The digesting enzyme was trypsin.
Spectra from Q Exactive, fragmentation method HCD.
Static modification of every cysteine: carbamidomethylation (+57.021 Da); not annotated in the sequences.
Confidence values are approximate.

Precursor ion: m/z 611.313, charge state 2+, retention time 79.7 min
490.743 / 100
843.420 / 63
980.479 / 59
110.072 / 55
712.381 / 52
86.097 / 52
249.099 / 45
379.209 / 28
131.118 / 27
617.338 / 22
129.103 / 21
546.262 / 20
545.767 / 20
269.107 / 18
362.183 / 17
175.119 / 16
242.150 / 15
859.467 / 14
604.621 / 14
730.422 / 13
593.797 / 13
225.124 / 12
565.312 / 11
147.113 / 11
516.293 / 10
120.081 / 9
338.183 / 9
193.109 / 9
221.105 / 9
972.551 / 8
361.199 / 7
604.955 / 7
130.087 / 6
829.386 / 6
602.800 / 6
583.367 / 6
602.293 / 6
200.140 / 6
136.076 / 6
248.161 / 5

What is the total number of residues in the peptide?
Residue count: 9.

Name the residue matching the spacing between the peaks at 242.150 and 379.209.
Between the peaks lies a gap of 137.059, matching histidine (H), for which the residue mass is 137.059.

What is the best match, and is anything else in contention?
1. LQHMFQVYR: very strong, 99%

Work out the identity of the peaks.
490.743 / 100 y7(2+)
843.420 / 63 y6
980.479 / 59 y7
110.072 / 55 imm. H
712.381 / 52 y5
86.097 / 52 imm. L/I
249.099 / 45 ?
379.209 / 28 b3
131.118 / 27 ?
617.338 / 22 ?
129.103 / 21 ?
546.262 / 20 y8-NH3(2+)
545.767 / 20 ?
269.107 / 18 int(HM)
362.183 / 17 b3-NH3
175.119 / 16 y1
242.150 / 15 b2
859.467 / 14 ?
604.621 / 14 ?
730.422 / 13 ?
593.797 / 13 ?
225.124 / 12 b2-NH3
565.312 / 11 y4
147.113 / 11 ?
516.293 / 10 ?
120.081 / 9 imm. F
338.183 / 9 y2
193.109 / 9 ?
221.105 / 9 ?
972.551 / 8 ?
361.199 / 7 b3-H2O
604.955 / 7 ?
130.087 / 6 ?
829.386 / 6 ?
602.800 / 6 prec-NH3(2+)
583.367 / 6 ?
602.293 / 6 ?
200.140 / 6 ?
136.076 / 6 imm. Y
248.161 / 5 ?

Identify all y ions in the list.
y1, y2, y4, y5, y6 and y7.